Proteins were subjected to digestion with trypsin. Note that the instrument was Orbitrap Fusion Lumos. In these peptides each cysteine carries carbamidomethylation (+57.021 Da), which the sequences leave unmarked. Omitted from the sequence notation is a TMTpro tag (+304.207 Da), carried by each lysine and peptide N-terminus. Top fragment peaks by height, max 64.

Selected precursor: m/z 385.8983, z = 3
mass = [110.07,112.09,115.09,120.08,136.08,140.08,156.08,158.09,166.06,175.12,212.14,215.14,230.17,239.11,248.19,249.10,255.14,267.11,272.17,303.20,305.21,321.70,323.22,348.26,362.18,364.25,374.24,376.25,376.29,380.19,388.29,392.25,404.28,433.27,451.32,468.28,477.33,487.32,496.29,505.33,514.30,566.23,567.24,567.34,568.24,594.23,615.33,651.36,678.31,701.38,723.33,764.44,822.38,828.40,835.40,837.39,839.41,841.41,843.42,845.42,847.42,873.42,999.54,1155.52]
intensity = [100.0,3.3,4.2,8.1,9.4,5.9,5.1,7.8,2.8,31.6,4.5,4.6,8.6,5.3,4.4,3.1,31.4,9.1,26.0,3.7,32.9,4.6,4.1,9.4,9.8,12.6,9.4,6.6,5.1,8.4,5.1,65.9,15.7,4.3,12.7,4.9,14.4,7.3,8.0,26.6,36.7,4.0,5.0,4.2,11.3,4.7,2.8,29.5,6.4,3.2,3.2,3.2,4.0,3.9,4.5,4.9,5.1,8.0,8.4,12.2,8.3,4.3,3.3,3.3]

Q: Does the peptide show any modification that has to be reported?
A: No, there is none to report.

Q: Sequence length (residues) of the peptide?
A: Residue count: 7.

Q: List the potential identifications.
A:
1) SIHEIPR (prob. 98%)

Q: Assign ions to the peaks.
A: imm(H) (110.07), imm(R-NH3) (112.09), y1-NH3+ (158.09), y1+ (175.12), HE-CO internal (239.11), HE-H2O internal (249.10), y2-NH3+ (255.14), HE internal (267.11), y2+ (272.17), cleaved tag (305.21), b3++ (321.70), IHE-H2O internal (362.18), a1+ (364.25), IHE internal (380.19), b1+ (392.25), a2+ (477.33), b2-H2O+ (487.32), y4-H2O+ (496.29), b2+ (505.33), y4+ (514.30), y5+ (651.36), y6+ (764.44)

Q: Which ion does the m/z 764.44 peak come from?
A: The peak at m/z 764.44 is the ion y6+, which here means the last 6 residues (IHEIPR), charge 1+.

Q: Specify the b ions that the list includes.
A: b1, b2 and b3.

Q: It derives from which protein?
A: Nuclear receptor corepressor 1 (Ncor1, Q60974), residues 1361 to 1367; the same sequence is also encoded elsewhere (other genes: 1).